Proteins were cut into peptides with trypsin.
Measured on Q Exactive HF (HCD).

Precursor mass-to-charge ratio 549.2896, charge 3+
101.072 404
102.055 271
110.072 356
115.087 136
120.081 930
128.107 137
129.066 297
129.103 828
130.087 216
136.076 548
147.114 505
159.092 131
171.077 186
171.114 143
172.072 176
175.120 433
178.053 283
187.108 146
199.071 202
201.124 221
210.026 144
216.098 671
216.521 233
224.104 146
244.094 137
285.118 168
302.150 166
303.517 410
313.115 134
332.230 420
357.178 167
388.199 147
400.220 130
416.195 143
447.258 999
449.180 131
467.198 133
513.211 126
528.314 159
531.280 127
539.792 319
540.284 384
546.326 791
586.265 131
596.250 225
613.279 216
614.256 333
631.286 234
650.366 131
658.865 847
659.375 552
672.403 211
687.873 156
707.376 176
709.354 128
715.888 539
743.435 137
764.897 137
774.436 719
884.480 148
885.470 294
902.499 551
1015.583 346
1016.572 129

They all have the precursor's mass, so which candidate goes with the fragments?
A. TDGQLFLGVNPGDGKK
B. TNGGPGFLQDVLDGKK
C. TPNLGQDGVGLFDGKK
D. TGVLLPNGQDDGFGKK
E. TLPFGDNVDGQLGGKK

Result: B, TNGGPGFLQDVLDGKK.

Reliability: very strong, 98%
Assignments: {"147.11": "y1+", "332.23": "y3+", "447.26": "y4+", "774.44": "y7+", "902.50": "y8+", "1015.58": "y9+", "658.87": "y12++", "715.89": "y14++", "216.10": "b2+", "631.29": "b7+", "129.10": "y1-H2O+", "130.09": "y1-NH3+", "884.48": "y8-H2O+", "885.47": "y8-NH3+", "707.38": "y14-NH3++", "199.07": "b2-NH3+", "313.12": "b4-NH3+", "613.28": "b7-H2O+", "614.26": "b7-NH3+", "172.07": "int NG", "244.09": "int QD", "302.15": "int PGF", "357.18": "int LQD", "101.07": "imm(Q)", "120.08": "imm(F)"}